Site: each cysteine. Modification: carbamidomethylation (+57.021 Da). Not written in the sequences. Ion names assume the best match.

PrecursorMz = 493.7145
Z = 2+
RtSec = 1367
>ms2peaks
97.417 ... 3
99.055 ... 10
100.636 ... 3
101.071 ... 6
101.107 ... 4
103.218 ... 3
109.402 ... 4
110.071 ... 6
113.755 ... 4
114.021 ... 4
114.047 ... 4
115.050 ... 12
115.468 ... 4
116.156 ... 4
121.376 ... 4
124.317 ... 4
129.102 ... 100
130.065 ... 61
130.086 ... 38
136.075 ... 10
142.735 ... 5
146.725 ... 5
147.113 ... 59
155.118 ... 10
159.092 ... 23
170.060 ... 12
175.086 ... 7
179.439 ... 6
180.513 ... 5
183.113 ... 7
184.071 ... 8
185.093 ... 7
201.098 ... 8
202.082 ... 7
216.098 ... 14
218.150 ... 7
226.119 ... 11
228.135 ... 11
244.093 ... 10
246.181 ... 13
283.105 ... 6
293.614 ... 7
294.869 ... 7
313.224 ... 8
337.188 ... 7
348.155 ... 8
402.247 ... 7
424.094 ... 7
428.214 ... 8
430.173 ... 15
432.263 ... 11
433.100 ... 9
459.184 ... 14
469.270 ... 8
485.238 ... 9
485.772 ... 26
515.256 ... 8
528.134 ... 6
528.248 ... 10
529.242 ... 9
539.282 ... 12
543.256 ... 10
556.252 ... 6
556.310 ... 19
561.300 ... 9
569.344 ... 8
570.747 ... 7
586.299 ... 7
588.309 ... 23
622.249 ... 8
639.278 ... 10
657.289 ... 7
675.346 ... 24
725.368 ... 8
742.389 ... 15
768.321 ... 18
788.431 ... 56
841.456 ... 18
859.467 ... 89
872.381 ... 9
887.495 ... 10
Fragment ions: 101.07 [Q immonium], 101.11 [K immonium], 115.05 [b2], 129.10 [y1-H2O], 130.09 [y1-NH3], 136.08 [Y immonium], 147.11 [y1], 159.09 [W immonium], 184.07 [b3-H2O], 202.08 [b3], 348.16 [y2-NH3], 459.18 [b5], 528.25 [y3], 622.25 [b6], 639.28 [y4-H2O], 657.29 [y4], 768.32 [y5-NH3], 872.38 [y6]
Proposed peptide: GGSQEYW[Dioxidation]K
Estimated confidence: 0.90
Modified residues: dioxidation on W7 | Formula: C43H59N11O16 | Bonds covered: 6 of 7

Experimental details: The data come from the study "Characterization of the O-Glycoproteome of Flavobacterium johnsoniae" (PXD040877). The sample was obtained from Flavobacterium johnsoniae UW101. Conditions of this sample: strain: UW101; extract: SDS-PAGE gel bands, trypsin digest. Proteins were digested with trypsin. Measured on Orbitrap Fusion Lumos.